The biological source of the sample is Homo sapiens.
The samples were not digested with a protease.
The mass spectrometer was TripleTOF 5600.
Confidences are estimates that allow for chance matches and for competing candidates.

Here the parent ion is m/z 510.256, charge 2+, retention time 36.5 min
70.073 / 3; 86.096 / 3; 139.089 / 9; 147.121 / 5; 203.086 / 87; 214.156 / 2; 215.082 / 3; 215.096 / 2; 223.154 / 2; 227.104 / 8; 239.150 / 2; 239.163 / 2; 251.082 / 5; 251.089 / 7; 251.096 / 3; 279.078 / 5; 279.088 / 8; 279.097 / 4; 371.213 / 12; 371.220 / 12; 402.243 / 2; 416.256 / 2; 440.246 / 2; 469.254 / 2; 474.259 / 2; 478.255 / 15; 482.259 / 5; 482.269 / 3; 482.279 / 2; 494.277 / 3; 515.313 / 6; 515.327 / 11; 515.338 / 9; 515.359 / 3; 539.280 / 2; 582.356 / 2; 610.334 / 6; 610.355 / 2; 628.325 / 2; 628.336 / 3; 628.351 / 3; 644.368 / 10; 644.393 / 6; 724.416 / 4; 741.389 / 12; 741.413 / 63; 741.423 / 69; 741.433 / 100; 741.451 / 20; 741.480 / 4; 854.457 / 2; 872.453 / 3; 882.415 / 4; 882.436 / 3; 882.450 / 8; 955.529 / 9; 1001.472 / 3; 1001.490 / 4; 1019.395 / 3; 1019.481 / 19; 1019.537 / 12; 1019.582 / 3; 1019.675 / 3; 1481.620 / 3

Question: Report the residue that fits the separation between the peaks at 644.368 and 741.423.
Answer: Gap: 97.055 | Match: proline (P) | Residue mass: 97.053

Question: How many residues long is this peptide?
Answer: 9 residues.

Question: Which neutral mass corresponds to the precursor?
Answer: It comes to 1018.497 Da, via (m/z − 1.00728) × 2.

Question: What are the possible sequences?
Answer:
1. M[+15.9949]MPEVRGAL (prob. 0.98)

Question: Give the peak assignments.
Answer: 86.096: imm L/I | 215.082: b2-64 | 251.089: a2 | 279.088: b2 | 371.213: y7(2+) | 416.256: y4 | 478.255: p-64(2+) | 515.327: y5 | 644.368: y6 | 741.423: y7 | 854.457: y8-18 | 872.453: y8

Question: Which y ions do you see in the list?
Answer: y4, y5, y6, y7 and y8.

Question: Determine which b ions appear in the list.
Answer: b2.